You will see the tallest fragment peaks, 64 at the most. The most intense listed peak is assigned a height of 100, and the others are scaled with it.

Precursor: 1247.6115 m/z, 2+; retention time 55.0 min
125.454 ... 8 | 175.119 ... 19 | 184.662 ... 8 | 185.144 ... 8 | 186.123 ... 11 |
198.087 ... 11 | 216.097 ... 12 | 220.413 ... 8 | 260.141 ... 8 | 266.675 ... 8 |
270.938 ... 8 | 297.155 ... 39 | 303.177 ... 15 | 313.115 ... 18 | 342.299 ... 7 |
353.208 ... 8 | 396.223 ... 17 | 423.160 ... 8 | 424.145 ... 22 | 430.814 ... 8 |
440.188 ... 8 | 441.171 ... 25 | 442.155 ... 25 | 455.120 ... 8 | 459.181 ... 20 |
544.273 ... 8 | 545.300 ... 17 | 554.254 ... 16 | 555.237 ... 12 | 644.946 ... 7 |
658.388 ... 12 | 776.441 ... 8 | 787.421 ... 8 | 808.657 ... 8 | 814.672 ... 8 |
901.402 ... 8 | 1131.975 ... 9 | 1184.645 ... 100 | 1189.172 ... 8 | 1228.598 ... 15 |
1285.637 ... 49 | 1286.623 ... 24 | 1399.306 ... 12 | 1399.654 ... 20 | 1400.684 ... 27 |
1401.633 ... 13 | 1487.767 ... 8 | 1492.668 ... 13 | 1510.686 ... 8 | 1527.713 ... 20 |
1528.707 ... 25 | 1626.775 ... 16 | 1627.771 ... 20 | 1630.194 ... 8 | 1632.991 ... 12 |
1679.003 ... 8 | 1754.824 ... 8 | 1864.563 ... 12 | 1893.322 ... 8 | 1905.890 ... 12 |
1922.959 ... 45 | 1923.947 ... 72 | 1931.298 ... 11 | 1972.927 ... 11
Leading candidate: Q[Deamidated]NSQLPAQVQNGPSQEELEIQR
Estimated confidence: 60%
Could also be: QN[Deamidated]SQLPAQVQNGPSQEELEIQR - 25%; QNSQ[Deamidated]LPAQVQNGPSQEELEIQR - 15%
The doubt is over which residue is modified.
Protein match: Protein enabled homolog (ENAH, Q8N8S7) | Protein positions: 123-144 | Protein's organism: Homo sapiens | Measured neutral mass: 2493.208 Da
Fragment matches (top candidate):
  175.119 y1
  303.177 y2
  545.300 y4
  658.388 y5
  787.421 y6
  1228.598 y10
  1285.637 y11
  1399.654 y12
  1527.713 y13
  1626.775 y14
  1754.824 y15
  1922.959 y17
  459.181 b4
  1510.686 y13-17
  1905.890 y17-17
  313.115 b3-18
  441.171 b4-18
  442.155 b4-17
  554.254 b5-18
  555.237 b5-17
  216.097 a2
  297.155 int. PAQ
  396.223 int. PAQV
  1528.707 y13+i
  1627.771 y14+i
  1923.947 y17+i

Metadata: The sample was sourced from Homo sapiens. Proteins were digested with trypsin. Fragmented using HCD.